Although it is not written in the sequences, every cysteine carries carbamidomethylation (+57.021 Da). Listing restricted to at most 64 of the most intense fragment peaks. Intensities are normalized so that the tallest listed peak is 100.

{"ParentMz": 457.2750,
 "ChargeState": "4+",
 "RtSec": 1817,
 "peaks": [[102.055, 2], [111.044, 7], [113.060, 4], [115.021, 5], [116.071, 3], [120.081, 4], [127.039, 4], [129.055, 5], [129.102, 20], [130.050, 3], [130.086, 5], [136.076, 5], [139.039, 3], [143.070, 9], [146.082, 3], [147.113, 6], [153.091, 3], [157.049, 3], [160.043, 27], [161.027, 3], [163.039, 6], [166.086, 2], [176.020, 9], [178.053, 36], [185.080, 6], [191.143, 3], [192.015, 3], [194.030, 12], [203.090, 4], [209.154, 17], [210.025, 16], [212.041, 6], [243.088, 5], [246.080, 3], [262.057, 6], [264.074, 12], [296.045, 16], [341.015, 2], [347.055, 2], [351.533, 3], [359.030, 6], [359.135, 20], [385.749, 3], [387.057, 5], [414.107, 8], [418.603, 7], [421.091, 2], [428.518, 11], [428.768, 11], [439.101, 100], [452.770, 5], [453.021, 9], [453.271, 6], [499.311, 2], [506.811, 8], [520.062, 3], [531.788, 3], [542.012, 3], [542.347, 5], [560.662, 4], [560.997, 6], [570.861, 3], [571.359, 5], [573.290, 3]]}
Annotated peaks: 147.113 (y1 +K) | 385.749 (y6²⁺) | 506.811 (y8²⁺ +LE) | 570.861 (y9²⁺ +K) | 418.603 (y10³⁺ +L) | 499.311 (y12³⁺ +IE) | 542.012 (y13³⁺ +K) | 428.518 (y14⁴⁺ +S) | 166.086 (b3²⁺ +DSK) | 573.290 (b5 +IE) | 560.662 (b14³⁺) | 129.102 (y1-H2O) | 130.086 (y1-NH3) | 452.770 (precursor-H2O⁴⁺) | 453.021 (precursor-NH3⁴⁺) | 102.055 (E immonium) | 428.768 (y14⁴⁺+i) | 453.271 (precursor-NH3⁴⁺+i) | 542.347 (y13³⁺+i) | 560.997 (b14³⁺+i)
Possible identities:
- DSKIELKLEKREPLK - probable, 90%
Modifications: none
Monoisotopic mass: 1825.0673 Da
Precursor mass error: +2.0 ppm
Intensity explained: 23%
Source protein: Lamina-associated polypeptide 2, isoforms beta/gamma (TMPO, P42167)
Location: 189-203
Protein's organism: Homo sapiens
Observed mass: 1825.071 Da
Residues whose order the peaks leave open: I4-E5, L8-E9, K10-L14

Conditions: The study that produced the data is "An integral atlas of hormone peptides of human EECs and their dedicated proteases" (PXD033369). Material from Homo sapiens was analysed. Experimental condition: genotype: CPE knockout. Undigested sample; no protease applied. The peptides were measured on Orbitrap Exploris 480.